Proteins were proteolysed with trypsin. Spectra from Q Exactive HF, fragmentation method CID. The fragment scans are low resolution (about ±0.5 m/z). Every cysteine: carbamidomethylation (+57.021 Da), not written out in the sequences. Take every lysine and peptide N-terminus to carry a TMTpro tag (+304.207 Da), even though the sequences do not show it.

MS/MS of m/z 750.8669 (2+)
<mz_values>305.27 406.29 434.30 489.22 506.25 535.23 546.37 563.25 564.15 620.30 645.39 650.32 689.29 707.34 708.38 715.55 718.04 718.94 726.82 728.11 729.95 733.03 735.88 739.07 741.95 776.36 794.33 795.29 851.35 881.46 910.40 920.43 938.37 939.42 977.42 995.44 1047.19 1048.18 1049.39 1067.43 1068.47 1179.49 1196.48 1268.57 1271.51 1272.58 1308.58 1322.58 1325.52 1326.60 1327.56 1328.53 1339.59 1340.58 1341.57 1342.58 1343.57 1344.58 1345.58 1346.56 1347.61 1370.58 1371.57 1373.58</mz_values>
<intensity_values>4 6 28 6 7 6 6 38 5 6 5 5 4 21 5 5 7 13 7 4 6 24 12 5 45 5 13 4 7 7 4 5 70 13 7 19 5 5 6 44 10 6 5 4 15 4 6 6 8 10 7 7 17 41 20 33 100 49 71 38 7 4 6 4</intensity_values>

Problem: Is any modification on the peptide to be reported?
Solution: No, none.

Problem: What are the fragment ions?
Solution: 506.25 y_4 | 650.32 y_6 | 881.46 y_9 | 938.37 y_10 | 1067.43 y_11 | 434.30 b_1 | 620.30 b_3 | 851.35 b_6 | 995.44 b_8 | 1179.49 b_10 | 1326.60 b_11 | 489.22 y_4-NH3 | 1049.39 y_11-H2O | 977.42 b_8-H2O | 1308.58 b_11-H2O | 406.29 a_1 | 535.23 a_2 | 910.40 a_7 | 563.25 y_5 or b_2 | 707.34 b_4 or y_7 | 794.33 b_5 or y_8 | 741.95 parent-H2O^2+ | 939.42 y_10 isotope | 1068.47 y_11 isotope | 1327.56 b_11 isotope

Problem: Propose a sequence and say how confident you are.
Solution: EEGSSGSGPSFR
Certainty: 0.99
Alternative assignments: n/a

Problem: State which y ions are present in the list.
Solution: y4, y6, y9, y10 and y11.

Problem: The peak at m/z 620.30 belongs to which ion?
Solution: At m/z 620.30 the ion is b_3, which denotes the first 3 residues (EEG), charge 1+.

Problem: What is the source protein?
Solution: M-phase inducer phosphatase 3 (CDC25C, P30307), residues 11 to 22.

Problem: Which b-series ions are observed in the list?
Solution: b1, b3, b6, b8, b10 and b11.